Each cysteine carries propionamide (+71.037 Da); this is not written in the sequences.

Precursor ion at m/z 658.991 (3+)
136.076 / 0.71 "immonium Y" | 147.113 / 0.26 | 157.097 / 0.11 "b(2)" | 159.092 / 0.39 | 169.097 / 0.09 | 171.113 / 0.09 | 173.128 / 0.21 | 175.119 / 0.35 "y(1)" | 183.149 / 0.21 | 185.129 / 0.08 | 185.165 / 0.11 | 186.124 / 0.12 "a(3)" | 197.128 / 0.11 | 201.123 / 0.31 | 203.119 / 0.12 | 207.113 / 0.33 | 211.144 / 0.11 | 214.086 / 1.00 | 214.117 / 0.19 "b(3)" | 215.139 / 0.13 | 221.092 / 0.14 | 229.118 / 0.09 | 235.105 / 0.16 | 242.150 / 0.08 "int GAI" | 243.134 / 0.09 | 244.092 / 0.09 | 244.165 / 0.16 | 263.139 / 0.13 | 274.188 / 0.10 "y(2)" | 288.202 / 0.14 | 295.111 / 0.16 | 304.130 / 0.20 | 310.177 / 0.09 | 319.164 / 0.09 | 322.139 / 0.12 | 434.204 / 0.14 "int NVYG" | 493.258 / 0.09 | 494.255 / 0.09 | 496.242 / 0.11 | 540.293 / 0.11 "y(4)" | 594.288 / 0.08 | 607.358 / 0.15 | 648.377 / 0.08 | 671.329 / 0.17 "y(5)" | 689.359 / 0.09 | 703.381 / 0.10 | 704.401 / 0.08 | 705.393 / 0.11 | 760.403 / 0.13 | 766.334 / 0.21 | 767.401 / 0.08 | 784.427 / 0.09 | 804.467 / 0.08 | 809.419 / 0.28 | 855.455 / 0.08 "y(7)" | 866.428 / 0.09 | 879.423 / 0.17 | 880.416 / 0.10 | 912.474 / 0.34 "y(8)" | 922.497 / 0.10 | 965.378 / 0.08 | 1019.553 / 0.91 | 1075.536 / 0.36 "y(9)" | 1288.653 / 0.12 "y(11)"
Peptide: VGGNMEVNVYGAIMHEVR
Probability: 0.99
Also possible: n/a
Modifications: none; Formula: C84H135N25O26S2; Monoisotopic mass: 1973.9452 Da; Explained intensity: 26%; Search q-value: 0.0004; Protein match: von Willebrand factor (VWF, P04275); Species: Homo sapiens; Residues whose order the peaks leave open: V1-G2, N4-V7, N8-V9, A12-I13, H15-E16

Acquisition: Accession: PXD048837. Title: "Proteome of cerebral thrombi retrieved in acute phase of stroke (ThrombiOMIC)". The biological source of the sample is Homo sapiens. Recorded for this sample: material: cerebral thrombus; clinical group: acute ischemic stroke with large vessel occlusion; treatment: mechanical thrombectomy; extract: gel portion 130-40 kDa, in-gel tryptic digest. Peptides were generated by digestion with trypsin. Instrument: Q Exactive (fragmentation by HCD).